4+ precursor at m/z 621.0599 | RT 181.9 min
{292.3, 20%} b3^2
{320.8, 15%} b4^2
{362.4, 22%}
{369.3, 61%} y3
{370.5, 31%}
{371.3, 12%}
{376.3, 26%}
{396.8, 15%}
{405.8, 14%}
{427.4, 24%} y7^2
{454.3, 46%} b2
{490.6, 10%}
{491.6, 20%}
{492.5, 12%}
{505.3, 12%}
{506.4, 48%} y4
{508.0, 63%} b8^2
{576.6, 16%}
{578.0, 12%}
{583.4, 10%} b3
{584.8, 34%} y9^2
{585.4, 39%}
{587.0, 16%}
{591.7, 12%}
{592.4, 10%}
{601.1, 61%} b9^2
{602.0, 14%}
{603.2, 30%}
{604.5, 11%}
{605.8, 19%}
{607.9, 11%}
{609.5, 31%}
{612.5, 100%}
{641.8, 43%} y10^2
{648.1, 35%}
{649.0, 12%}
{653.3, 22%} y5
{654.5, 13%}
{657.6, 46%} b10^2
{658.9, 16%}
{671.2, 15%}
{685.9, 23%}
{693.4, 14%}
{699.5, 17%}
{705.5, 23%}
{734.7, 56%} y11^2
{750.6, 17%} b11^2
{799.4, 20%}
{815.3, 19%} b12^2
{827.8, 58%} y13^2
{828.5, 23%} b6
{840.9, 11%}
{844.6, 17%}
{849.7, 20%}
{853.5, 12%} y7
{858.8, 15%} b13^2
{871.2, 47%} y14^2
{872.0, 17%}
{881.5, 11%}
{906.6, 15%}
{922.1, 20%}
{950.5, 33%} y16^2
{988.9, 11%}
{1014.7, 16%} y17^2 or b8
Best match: [+229.1629]-SHEGTSGEWIWESLFHPPR
Probability correct: 99%
Molecular formula: C111[13C]4H162N29[15N]O32
Monoisotopic mass: 2480.2076 Da
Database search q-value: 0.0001
Taxon: Homo sapiens
Neutral mass: 2480.210 Da
Residues whose order the peaks leave open: S1-H2, G7-E8, P17-R19

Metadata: The sample was obtained from Homo sapiens. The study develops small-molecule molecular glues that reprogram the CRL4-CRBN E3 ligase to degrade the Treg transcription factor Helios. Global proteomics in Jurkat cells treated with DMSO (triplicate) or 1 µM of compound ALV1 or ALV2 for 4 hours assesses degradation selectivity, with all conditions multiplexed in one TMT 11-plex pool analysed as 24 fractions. The sample: run type: fraction series; strain: Jurkat; material: cells; health: T-cell acute lymphoblastic leukemia cell line; time: 4 hours; tmt channels: vehicle (DMSO) x3, ALV1 1 µM, ALV2 1 µM; fraction: 21. Digestion enzyme: trypsin. Mass spectrometer Orbitrap Fusion Lumos, fragmentation CID. Expect fragment mass errors of up to 0.5 m/z.